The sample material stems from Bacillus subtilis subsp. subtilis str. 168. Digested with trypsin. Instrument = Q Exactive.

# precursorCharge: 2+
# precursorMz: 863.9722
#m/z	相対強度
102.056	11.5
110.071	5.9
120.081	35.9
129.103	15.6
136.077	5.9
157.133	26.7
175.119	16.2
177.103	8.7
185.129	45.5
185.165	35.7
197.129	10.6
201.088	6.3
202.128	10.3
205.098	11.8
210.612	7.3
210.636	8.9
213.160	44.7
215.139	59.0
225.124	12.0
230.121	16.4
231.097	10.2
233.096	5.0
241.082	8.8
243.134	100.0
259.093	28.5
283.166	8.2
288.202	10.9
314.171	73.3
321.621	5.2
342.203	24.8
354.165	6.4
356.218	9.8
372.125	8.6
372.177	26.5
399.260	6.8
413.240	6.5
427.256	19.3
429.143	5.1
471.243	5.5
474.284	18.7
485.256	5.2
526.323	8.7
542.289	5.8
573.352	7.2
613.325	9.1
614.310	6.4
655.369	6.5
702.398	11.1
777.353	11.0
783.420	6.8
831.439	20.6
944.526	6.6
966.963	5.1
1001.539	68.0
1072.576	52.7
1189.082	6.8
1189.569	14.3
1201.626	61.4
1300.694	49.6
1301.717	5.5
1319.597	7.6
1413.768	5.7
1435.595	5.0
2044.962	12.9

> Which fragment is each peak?
int(LE)	243.134
b3	314.171
y8	1001.539
y10	1201.626
int(LE-CO)	215.139
y9	1072.576
y11	1300.694
b2	185.129
int(IV)	213.160
int(IV-CO)	185.165
int(EE)	259.093
a2	157.133
int(IEE)	372.177
int(EIV)	342.203
y6	831.439
b4	427.256
y3	474.284
y1	175.119
int(LE-H2O)	225.124
Imm-E	102.056
y5	702.398
y2	288.202
int(EE-CO)	231.097
int(LEI)	356.218
int(EE-H2O)	241.082
b5	526.323
y4	573.352
b8	783.420
a4	399.260
y7	944.526
int(IVEA)	413.240
b6	655.369
int(IEE-H2O)	354.165
int(EA)	201.088
y12	1413.768
int(EIVE)	471.243

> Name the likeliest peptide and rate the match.
ALEIVEAGIEEVWIR
Confidence in the match: secure, 99%
Runners-up: none found

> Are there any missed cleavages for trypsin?
The peptide contains none.

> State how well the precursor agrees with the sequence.
The calculated m/z equals 863.9723; accordingly, the error equals -0.2 ppm.

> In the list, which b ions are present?
b2, b3, b4, b5, b6 and b8.